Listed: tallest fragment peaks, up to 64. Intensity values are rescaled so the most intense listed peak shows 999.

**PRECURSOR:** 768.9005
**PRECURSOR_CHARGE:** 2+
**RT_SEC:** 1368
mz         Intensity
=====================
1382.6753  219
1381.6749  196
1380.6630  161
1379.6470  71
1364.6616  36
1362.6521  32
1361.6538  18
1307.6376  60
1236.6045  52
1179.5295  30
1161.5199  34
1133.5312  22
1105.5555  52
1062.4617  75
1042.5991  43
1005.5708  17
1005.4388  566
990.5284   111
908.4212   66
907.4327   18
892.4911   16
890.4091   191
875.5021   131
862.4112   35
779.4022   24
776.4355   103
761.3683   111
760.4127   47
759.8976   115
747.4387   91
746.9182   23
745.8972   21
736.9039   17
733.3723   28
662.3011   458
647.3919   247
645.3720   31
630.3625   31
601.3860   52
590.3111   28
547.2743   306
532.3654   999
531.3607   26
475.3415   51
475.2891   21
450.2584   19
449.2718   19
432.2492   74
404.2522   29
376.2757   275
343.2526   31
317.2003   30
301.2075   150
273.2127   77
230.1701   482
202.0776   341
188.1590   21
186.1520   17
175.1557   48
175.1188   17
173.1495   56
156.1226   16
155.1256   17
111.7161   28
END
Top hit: (tmt)-AMDDVEDGVK(tmt) (confidence 0.99)
Modifications: a TMT 6/10/11-plex tag on the N-terminus and a TMT 6/10/11-plex tag on K10
Formula: C59[13C]8H111N13[15N]2O23S
Mass error: -2.8 ppm
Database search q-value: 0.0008
Neutral mass: 1535.786 Da
Ions assigned:
mz,ion
230.1701,whole tag
273.2127,a1
301.2075,b1
376.2757,y1
404.2522,a2
432.2492,b2
475.3415,y2
532.3654,y3
547.2743,b3
630.3625,y4-NH3
647.3919,y4
662.3011,b4
733.3723,a5
759.8976,prec-H2O++
761.3683,b5
776.4355,y5
862.4112,a6
875.5021,y6
890.4091,b6
990.5284,y7
1005.4388,b7
1062.4617,b8
1105.5555,y8
1133.5312,a9
1161.5199,b9
1236.6045,y9

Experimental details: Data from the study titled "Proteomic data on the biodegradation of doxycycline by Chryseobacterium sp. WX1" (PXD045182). organism=Chryseobacterium sp. P567. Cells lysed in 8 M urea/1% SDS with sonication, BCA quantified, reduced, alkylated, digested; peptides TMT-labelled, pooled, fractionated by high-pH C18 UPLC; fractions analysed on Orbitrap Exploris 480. Sample conditions: strain: WX1; material: cells; time: 24 h; medium: doxycycline degradation medium. The protease used was trypsin. The mass spectrometer used was Orbitrap Exploris 480, with HCD as the fragmentation method.